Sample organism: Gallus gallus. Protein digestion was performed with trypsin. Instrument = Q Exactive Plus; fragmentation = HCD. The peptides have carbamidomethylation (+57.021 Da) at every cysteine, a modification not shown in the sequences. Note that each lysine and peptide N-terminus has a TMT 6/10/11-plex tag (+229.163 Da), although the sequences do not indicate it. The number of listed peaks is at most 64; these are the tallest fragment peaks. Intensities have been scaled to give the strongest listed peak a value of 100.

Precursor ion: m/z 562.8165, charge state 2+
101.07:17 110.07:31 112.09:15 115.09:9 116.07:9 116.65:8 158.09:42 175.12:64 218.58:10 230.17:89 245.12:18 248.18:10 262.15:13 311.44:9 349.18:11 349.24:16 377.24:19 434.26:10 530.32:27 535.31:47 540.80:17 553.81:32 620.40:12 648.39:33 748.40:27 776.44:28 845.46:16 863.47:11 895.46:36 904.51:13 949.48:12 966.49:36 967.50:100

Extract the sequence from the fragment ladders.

Precursor: m/z 562.8165; charge: 2+; neutral mass: 1123.618 Da.

y ladder from the C-terminus, baseline water + proton = 19.018:
y1 175.12: +156.10 = R
y2 262.15: +87.03 = S
y3 349.18: +87.03 = S
y(n) 748.40: +399.22 = a gap that this step does not resolve
Spacing between the final y ion and MH+: 376.23 = F with the terminal +229.16

Series: b; read from: N-terminus; start: a proton (1.007):
b1 377.24: +376.23 = F with the terminal +229.16
b2 434.26: +57.02 = G
b3 535.31: +101.05 = T
b4 648.39: +113.08 = L/I
b5 776.44: +128.05 = Q
b6 863.47: +87.03 = S
Remainder from the last b ion to MH+ minus water: 243.15 = a gap that may be R + S (this step gives no order)

matched_peptide = FGTLQSSR; calculated_mass = 1123.619 Da. These steps cannot tell L from I.

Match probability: 0.99
Fragment annotation: 175.12 = y1 | 262.15 = y2 | 349.18 = y3 | 748.40 = y7 | 377.24 = b1 | 434.26 = b2 | 535.31 = b3 | 648.39 = b4 | 776.44 = b5 | 863.47 = b6 | 158.09 = y1-NH3 | 245.12 = y2-NH3 | 845.46 = b6-H2O | 349.24 = a1 | 620.40 = a4 | 553.81 = parent-H2O^2+ | 101.07 = Imm-Q | 112.09 = Imm-R-NH3 | 230.17 = whole tag